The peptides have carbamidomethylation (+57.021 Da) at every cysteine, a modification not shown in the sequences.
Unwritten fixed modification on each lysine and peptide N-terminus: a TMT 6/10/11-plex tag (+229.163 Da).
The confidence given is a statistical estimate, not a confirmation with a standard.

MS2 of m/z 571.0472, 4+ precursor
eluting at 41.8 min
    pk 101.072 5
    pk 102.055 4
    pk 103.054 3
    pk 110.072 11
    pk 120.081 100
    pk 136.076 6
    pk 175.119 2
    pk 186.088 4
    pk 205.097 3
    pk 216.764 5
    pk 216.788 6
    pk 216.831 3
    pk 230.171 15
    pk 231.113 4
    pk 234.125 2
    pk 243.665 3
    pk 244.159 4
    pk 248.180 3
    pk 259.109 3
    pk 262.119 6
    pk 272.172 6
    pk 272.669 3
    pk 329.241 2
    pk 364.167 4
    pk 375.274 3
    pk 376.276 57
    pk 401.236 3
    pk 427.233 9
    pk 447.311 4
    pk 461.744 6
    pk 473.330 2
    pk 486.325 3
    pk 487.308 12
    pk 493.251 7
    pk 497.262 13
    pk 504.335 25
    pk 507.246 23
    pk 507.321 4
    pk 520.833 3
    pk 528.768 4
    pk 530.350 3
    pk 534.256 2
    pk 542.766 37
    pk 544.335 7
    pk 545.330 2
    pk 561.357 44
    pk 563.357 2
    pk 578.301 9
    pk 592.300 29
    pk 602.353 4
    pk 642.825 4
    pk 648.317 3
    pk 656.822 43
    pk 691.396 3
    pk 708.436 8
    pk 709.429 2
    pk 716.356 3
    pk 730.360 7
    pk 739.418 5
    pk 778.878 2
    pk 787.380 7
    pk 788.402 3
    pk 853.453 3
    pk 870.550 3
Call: VLCHNCAVEFNFGQK - high
Modifications: only the fixed ones | Theoretical neutral mass: 2280.1549 Da | Precursor error: +2.1 ppm | Intensity explained: 78% | Backbone bonds with an ion: 13 of 14 | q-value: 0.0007 | Taxon: Rattus norvegicus | Peptide ends: one end was not made by the enzyme | Residues whose order the peaks leave open: L2-C3
Peaks accounted for: Q immonium (101.072), E immonium (102.055), H immonium (110.072), F immonium (120.081), int(GQ) (186.088), int(FG) (205.097), whole tag (230.171), int(FN-CO) (234.125), y2-NH3(2+) (244.159), int(FN) (262.119), y3-NH3(2+) (272.669), b1 (329.241), y1 (376.276), b5(2+) (427.233), y2-H2O (486.325), y2-NH3 (487.308), y2 (504.335), b6(2+) (507.246), b7-NH3(2+) (534.256), b7(2+) (542.766), y3-NH3 (544.335), y3 (561.357), b8(2+) (592.300), b3 (602.353), b9-NH3(2+) (648.317), b9(2+) (656.822), y4-NH3 (691.396), b10(2+) (730.360), b4 (739.418), b11(2+) (787.380), b5 (853.453)

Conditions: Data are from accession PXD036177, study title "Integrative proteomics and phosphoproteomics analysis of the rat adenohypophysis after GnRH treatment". Sample origin: Rattus norvegicus. Experimental condition: material: adenohypophysis; multiplexed conditions: negative control and GnRH (gonadorelin) treated. Digestion was done with trypsin. MS/MS on Q Exactive HF, fragmentation by HCD.